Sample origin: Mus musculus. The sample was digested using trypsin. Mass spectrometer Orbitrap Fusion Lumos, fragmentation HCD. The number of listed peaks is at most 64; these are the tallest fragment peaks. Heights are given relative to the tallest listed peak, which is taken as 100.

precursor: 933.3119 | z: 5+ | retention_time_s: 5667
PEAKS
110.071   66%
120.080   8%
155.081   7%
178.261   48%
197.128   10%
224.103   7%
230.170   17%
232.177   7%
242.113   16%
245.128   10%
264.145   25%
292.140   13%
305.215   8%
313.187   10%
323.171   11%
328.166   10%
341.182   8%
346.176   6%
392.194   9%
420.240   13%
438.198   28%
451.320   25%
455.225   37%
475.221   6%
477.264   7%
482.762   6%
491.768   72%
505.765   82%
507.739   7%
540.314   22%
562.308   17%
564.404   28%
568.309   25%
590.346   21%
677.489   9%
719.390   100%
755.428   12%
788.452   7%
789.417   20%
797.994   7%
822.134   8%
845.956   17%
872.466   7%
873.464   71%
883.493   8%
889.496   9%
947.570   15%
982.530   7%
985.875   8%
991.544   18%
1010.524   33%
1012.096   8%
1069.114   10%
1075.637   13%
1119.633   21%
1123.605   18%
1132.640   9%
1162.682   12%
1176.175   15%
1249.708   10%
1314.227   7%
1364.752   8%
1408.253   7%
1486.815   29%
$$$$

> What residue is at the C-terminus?
R = arginine.

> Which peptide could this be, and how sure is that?
[TMTpro]-DGIEPGHIPGSVNIPFTEFLTNEGLEK[TMTpro]SPEEIK[TMTpro]R (99%)

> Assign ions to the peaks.
110.071 = H immonium | 120.080 = F immonium | 155.081 = int(PG) | 224.103 = int(PGS-H2O) | 242.113 = int(PGS) | 245.128 = int(PF) | 292.140 = int(PGH) | 305.215 = whole tag | 328.166 = int(PFT-H2O) | 341.182 = int(PGSV) | 346.176 = int(PFT) | 420.240 = b1 | 455.225 = int(PGSVN) | 475.221 = int(PFTE) | 477.264 = b2 | 505.765 = b7^2+ | 562.308 = b8^2+ | 568.309 = int(PGSVNI) | 590.346 = b3 | 719.390 = b4 | 789.417 = b13^2+ | 797.994 = y8^2+ | 845.956 = b14^2+ | 873.464 = b6 | 947.570 = y11^2+ | 982.530 = a7 | 991.544 = y20^3+ | 1010.524 = b7 | 1012.096 = y12^2+ | 1069.114 = y13^2+ | 1075.637 = y6 | 1119.633 = y14^2+ | 1123.605 = b8 | 1162.682 = y7 | 1176.175 = y15^2+ | 1249.708 = y16^2+ | 1314.227 = y17^2+ | 1364.752 = y18^2+ | 1486.815 = y20^2+

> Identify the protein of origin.
3-mercaptopyruvate sulfurtransferase (Mpst, Q99J99), residues 198 to 231.

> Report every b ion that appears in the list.
b1, b2, b3, b4, b6, b7, b8, b13 and b14.

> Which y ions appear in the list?
y6, y7, y8, y11, y12, y13, y14, y15, y16, y17, y18 and y20.